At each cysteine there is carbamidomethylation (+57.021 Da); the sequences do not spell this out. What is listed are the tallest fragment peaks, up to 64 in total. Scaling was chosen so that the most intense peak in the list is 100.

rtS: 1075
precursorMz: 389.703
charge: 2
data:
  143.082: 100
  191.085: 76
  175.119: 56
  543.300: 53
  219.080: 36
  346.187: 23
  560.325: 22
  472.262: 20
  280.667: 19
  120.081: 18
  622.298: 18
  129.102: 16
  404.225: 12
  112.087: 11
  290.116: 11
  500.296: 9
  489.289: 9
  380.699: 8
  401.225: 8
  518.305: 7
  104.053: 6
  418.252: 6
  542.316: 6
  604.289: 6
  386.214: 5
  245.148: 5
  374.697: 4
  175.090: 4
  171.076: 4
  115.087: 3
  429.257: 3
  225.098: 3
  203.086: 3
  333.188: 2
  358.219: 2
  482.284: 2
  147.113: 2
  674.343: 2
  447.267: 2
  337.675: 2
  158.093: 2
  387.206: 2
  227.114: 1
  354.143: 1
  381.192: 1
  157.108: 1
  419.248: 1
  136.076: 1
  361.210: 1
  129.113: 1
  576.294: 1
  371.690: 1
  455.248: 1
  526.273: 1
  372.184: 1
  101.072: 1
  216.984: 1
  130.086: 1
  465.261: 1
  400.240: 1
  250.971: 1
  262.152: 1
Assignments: 104.053 = imm. M, 112.087 = imm. R-NH3, 115.087 = AA-CO internal, 129.113 = imm. R, 143.082 = AA internal, 157.108 = y(1)-H2O, 158.093 = y(1)-NH3, 175.090 = MA-CO internal, 175.119 = y(1), 191.085 = a(2), 203.086 = MA internal, 219.080 = b(2), 245.148 = y(4)++, 280.667 = y(5)++, 290.116 = b(3), 337.675 = y(6)-NH3++, 346.187 = y(6)++, 380.699 = p-H2O++, 381.192 = p-NH3++, 386.214 = AASR internal, 400.240 = y(3)-H2O, 401.225 = y(3)-NH3, 418.252 = y(3), 472.262 = y(4)-NH3, 489.289 = y(4), 542.316 = y(5)-H2O, 543.300 = y(5)-NH3, 560.325 = y(5), 576.294 = a(6), 604.289 = b(6), 674.343 = y(6)-NH3
Hits:
1. SMAASRR: 98%
Modified residues: none
Formula: C29H55N13O10S
Theoretical neutral mass: 777.3916 Da
Bond coverage: 5 of 6
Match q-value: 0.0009
Source protein: Spectrin alpha chain, non-erythrocytic 1 (SPTAN1, Q13813)
Neutral mass: 777.391 Da
Residues the ladder does not order: S5-R6

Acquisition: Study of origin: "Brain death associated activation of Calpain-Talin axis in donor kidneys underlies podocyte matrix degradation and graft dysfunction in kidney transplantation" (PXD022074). Sample origin: Homo sapiens. Sample details: run type: fraction series; material: kidney cortex biopsy, pooled; fraction: gel slice 04. For digestion, trypsin was used. Instrument of acquisition: Q Exactive HF.